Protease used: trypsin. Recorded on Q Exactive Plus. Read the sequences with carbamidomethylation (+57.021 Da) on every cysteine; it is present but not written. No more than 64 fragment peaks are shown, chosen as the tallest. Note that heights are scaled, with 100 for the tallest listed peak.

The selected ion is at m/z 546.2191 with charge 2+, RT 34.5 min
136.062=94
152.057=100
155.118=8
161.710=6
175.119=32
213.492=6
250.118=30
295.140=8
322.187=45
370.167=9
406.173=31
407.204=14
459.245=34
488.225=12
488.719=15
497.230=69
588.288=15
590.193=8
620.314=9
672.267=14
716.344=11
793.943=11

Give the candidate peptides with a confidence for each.
(-17.03)-QS(+79.97)PQEHFR
Assignment confidence: 99%

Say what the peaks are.
precursor-H3PO4++ = 497.23, y2 = 322.19, y3 = 459.25, y1 = 175.12, b4-H3PO4 = 406.17, y4 = 588.29, b6-H3PO4 = 672.27, y6++ = 407.20, y5 = 716.34

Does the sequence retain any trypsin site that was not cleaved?
Zero missed sites.